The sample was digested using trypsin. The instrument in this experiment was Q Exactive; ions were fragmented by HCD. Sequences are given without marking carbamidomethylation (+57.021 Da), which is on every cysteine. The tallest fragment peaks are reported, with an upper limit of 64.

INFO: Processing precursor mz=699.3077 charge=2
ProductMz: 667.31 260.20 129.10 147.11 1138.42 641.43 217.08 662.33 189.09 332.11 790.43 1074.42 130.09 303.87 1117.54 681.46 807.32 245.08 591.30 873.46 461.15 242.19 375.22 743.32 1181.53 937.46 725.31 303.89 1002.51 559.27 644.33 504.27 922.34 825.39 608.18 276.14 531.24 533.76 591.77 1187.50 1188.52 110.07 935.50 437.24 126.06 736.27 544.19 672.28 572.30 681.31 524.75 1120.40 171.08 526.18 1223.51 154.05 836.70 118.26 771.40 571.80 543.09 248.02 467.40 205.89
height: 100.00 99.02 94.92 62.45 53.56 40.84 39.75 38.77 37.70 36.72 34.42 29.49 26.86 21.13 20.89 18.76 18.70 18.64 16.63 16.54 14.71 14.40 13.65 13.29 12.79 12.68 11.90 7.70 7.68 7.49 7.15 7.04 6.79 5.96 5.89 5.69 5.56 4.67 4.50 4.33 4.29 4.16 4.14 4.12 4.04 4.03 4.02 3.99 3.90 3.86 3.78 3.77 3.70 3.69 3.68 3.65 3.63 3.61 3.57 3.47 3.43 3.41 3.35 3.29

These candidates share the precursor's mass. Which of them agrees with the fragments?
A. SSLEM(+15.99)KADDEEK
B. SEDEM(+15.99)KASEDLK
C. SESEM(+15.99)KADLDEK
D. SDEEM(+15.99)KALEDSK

Option B. Ion types: b and y; matched: 1 for A, 17 for B, 4 for C and 11 for D.

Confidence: secure, 99%
Fragment ions:
129.10: y(1)-H2O
130.09: y(1)-NH3
147.11: y(1)
189.09: a(2)
217.08: b(2)
242.19: y(2)-H2O
245.08: int. ED
260.20: y(2)
276.14: int. M(+15.99)K
332.11: b(3)
375.22: y(3)
461.15: b(4)
504.27: y(4)
524.75: y(9)-H2O²⁺
533.76: y(9)²⁺
544.19: b(5)-CH4SO
591.30: y(5)
608.18: b(5)
644.33: y(6)-H2O
662.33: y(6)
667.31: parent-CH4SO²⁺
672.28: b(6)-CH4SO
736.27: b(6)
743.32: b(7)-CH4SO
790.43: y(7)
807.32: b(7)
873.46: y(8)-CH4SO
937.46: y(8)
1002.51: y(9)-CH4SO
1074.42: b(10)-CH4SO
1117.54: y(10)-CH4SO
1120.40: b(10)-H2O
1138.42: b(10)
1181.53: y(10)
1187.50: b(11)-CH4SO